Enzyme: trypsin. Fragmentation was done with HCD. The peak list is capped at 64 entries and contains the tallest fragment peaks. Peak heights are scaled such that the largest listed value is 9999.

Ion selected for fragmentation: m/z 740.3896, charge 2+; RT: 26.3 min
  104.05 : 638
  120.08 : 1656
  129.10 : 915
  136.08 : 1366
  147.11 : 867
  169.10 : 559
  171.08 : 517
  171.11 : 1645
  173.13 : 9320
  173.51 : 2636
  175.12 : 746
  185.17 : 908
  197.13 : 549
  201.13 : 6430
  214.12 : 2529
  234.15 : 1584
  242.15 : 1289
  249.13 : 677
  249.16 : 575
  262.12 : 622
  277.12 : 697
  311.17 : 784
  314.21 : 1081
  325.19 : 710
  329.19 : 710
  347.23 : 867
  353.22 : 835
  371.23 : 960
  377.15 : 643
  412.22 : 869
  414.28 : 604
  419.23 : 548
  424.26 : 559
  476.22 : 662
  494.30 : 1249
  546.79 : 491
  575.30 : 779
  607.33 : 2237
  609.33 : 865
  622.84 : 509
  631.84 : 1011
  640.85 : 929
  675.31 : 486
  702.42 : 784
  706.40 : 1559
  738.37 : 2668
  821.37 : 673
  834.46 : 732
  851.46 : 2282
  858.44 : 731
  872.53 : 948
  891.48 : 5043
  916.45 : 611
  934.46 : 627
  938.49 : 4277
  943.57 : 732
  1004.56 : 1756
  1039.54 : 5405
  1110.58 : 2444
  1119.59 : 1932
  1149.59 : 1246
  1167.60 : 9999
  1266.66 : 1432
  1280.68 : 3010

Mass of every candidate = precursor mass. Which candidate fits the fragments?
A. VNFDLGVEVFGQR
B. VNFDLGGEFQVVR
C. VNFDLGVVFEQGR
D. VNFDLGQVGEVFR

D
b and y ions that find a matching peak: 8 for A, 8 for B, 8 for C and 10 for D.

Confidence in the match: 0.99
Ions assigned:
120.08: imm(F)
175.12: y1
214.12: b2
476.22: b4
607.33: y5
706.40: y6
834.46: y7
891.48: y8
1004.56: y9
1119.59: y10
1266.66: y11